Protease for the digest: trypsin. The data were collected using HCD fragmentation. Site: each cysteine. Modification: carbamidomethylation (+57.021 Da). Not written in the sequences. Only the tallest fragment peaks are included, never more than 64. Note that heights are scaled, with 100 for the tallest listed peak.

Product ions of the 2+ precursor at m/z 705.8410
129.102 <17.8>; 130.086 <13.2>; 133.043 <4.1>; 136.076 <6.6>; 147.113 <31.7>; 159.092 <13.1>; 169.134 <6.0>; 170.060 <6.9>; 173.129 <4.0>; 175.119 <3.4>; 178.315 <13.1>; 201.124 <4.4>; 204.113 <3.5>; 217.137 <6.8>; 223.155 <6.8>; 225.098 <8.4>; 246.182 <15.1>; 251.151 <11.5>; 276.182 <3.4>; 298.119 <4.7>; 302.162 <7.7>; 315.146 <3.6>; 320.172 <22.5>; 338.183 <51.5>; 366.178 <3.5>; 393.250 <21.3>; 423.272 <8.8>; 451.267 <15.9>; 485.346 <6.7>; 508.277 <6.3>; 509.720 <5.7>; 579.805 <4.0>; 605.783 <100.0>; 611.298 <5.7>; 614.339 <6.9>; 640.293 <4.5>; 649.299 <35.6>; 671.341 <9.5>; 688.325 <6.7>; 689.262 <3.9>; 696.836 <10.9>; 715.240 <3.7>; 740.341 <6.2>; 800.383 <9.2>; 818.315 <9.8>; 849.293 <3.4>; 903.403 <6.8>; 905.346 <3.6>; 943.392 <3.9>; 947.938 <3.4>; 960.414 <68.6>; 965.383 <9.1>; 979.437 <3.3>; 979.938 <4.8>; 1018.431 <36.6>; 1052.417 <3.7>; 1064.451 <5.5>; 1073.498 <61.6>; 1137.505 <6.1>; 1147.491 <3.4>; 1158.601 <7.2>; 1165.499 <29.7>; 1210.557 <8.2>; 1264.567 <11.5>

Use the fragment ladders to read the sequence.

Converting the precursor at m/z 705.8410 (2+) to neutral mass gives 1409.667 Da.

Beginning at water plus a proton (19.018), read the y ions from the C-terminus:
y1 147.113: +128.095 = K
y2 246.182: +99.069 = V
y3 393.250: +147.068 = F
y4 508.277: +115.027 = D
y5 671.341: +163.064 = Y
y6 800.383: +129.042 = E
y7 960.414: +160.031 = C(+57.02)
y8 1073.498: +113.084 = L/I
y9 1210.557: +137.059 = H
From the last y ion up to MH+: 200.12 = a gap that fits L/I + S, or T + V (order open)

Start at 1.007 (a proton) and follow the b series from the N-terminus:
b2 201.124: +200.117 = a gap that fits L/I + S, or T + V (order open)
b3 338.183: +137.059 = H
b4 451.267: +113.084 = L/I
b5 611.298: +160.031 = C(+57.02)
b6 740.341: +129.043 = E
b7 903.403: +163.062 = Y
b8 1018.431: +115.028 = D
b9 1165.499: +147.068 = F
b10 1264.567: +99.068 = V
Remainder from the last b ion to MH+ minus water: 128.10 = K

That gives [200.117]HLCEYDFVK; these steps do not settle the rest. Mass does not tell L from I, so L stands for either.

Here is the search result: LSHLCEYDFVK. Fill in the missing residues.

LS accounts for the 200.117 gap (calc. 200.116).
The whole peptide comes to 1409.665 Da, against 1409.667 measured.

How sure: high
Ions assigned: 147.113 y1 +K; 246.182 y2 +V; 393.250 y3 +F; 508.277 y4 +D; 671.341 y5 +Y; 800.383 y6 +E; 960.414 y7 +C; 1073.498 y8 +L; 1210.557 y9 +H; 605.783 y9^2+; 649.299 y10^2+ +S; 201.124 b2 +LS; 338.183 b3 +H; 451.267 b4 +L; 611.298 b5 +C; 740.341 b6 +E; 903.403 b7 +Y; 1018.431 b8 +D; 509.720 b8^2+; 1165.499 b9 +F; 1264.567 b10 +V; 129.102 y1-18; 130.086 y1-17; 943.392 y7-17; 640.293 y10-18^2+; 320.172 b3-18; 1147.491 b9-18; 173.129 a2; 423.272 a4; 1137.505 a9; 696.836 precursor-18^2+; 223.155 internal-HL-28; 225.098 internal-SH; 251.151 internal-HL; 133.043 imm(C(cam)); 136.076 imm(Y)